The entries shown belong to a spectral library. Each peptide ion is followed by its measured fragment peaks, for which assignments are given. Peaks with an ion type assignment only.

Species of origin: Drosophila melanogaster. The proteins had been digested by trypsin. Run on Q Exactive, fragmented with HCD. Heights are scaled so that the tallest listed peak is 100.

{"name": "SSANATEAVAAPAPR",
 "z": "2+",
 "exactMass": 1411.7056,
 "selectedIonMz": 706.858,
 "peak_list": {"102.06": [41.7, "imm E"],"147.08": [20.1, "a2+"],"157.06": [22.0, "b2-H2O+"],"158.09": [21.5, "y1-NH3+"],"175.12": [100.0, "y1+"],"228.10": [30.3, "b3-H2O+"],"255.15": [28.1, "y2-NH3+"],"257.12": [22.5, "internal ANA"],"272.17": [30.0, "y2+"],"431.19": [21.7, "b5+"],"440.26": [46.8, "y4+"],"511.30": [44.2, "y5+"],"582.34": [83.3, "y6+"],"681.40": [35.2, "y7+"],"752.44": [58.4, "y8+"],"881.49": [44.2, "y9+"],"982.54": [80.0, "y10+"],"1053.55": [29.7, "y11+"]}}
Posterior probability: 99%

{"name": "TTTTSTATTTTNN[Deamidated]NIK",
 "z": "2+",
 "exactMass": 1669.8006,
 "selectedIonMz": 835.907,
 "peak_list": {"129.10": [14.6, "y1-H2O+"],"130.09": [45.6, "y1-NH3+"],"147.11": [8.4, "y1+"],"171.08": [12.8, "internal TS-H2O"],"175.11": [57.1, "a2+"],"185.09": [100.0, "b2-H2O+"],"189.09": [6.1, "internal TS"],"203.10": [79.7, "b2+"],"286.14": [62.2, "b3-H2O+"],"343.16": [13.7, "internal N[Deamidated]NI"],"374.24": [45.3, "y3+"],"387.19": [41.9, "b4-H2O+"],"405.20": [7.2, "b4+"],"474.22": [18.7, "b5-H2O+"],"489.27": [40.2, "y4+"],"586.28": [6.0, "y5-NH3+"],"603.31": [6.4, "y5+"],"704.35": [23.2, "y6+"],"805.40": [31.5, "y7+"],"906.45": [37.4, "y8+"],"1007.50": [67.2, "y9+"],"1078.54": [57.4, "y10+"],"1179.59": [32.6, "y11+"],"1180.58": [34.0, "y11+ iso1"],"1266.62": [26.8, "y12+"],"1367.66": [5.8, "y13+"]}}
Posterior probability: 95%

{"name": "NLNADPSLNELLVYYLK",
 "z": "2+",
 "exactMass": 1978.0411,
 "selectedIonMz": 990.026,
 "peak_list": {"129.10": [22.0, "y1-H2O+"],"130.09": [10.0, "y1-NH3+"],"136.08": [31.2, "imm Y"],"147.11": [22.6, "y1+"],"173.13": [13.7, "internal SL-CO"],"183.11": [25.1, "internal SL-H2O"],"185.09": [17.1, "internal PS"],"186.09": [40.9, "internal NA"],"200.14": [100.0, "a2+"],"201.12": [15.7, "internal SL"],"211.11": [17.6, "b2-NH3+"],"228.13": [96.0, "b2+"],"243.13": [9.2, "internal EL"],"260.20": [19.2, "y2+"],"280.16": [15.2, "internal PSL-H2O"],"298.17": [12.2, "internal PSL"],"301.11": [18.3, "internal NAD"],"325.15": [14.6, "b3-NH3+"],"342.18": [46.7, "b3+"],"412.22": [11.2, "internal PSLN"],"413.21": [15.6, "b4+"],"414.20": [9.2, "internal LNAD"],"423.26": [22.3, "y3+"],"511.22": [18.1, "b5-NH3+"],"528.24": [9.0, "b5+"],"541.26": [16.9, "internal PSLNE"],"586.32": [34.9, "y4+"],"654.34": [16.2, "internal PSLNEL"],"685.39": [19.1, "y5+"],"726.41": [12.4, "y12++"],"798.47": [14.0, "y6+"],"911.55": [10.2, "y7+"],"1154.63": [13.2, "y9+"],"1451.81": [57.4, "y12+"]}}
Posterior probability: 99%

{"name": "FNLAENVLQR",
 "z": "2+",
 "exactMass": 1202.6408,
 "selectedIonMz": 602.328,
 "peak_list": {"101.07": [12.0, "imm Q"],"102.06": [7.5, "imm E"],"120.08": [100.0, "imm F"],"158.09": [8.6, "y1-NH3+"],"175.12": [29.2, "y1+"],"245.09": [14.5, "b2-NH3+"],"262.12": [62.5, "b2+"],"299.17": [10.1, "internal NLA"],"375.20": [9.9, "b3+"],"416.26": [13.9, "y3+"],"629.37": [21.0, "y5+"],"758.42": [38.1, "y6+"],"829.45": [52.1, "y7+"],"942.54": [27.6, "y8+"]}}
Posterior probability: 99%